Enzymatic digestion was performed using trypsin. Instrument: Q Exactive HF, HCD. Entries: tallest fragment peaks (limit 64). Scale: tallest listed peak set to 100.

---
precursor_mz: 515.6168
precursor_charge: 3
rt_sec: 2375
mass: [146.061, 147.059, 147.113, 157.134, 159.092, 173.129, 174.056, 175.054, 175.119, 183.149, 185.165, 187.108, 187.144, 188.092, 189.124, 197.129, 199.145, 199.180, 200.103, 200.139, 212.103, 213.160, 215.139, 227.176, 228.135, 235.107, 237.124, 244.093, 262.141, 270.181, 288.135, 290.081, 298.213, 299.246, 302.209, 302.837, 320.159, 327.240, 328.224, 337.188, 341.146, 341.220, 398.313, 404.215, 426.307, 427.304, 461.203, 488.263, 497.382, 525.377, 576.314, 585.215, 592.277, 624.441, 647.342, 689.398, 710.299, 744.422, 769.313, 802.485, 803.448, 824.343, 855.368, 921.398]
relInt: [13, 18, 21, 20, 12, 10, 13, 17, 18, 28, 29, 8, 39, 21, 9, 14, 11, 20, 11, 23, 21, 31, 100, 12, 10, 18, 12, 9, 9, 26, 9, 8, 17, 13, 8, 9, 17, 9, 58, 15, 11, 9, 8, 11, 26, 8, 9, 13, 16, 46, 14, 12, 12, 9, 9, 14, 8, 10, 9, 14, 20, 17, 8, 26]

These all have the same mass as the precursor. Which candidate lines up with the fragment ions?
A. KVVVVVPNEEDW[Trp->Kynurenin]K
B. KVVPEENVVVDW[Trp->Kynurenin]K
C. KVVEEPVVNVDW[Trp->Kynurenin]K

KVVVVVPNEEDW[Trp->Kynurenin]K, choice A.

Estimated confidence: high
Matched peaks:
y_1: 147.113
imm W: 159.092
int(VVV): 298.213
a_3: 299.246
y_2-NH3: 320.159
b_3: 327.240
y_2: 337.188
int(PNE): 341.146
a_4: 398.313
b_4: 426.307
y_7 2+: 461.203
a_5: 497.382
b_5: 525.377
int(PNEED): 585.215
b_6: 624.441
y_5: 710.299
y_6: 824.343
y_7: 921.398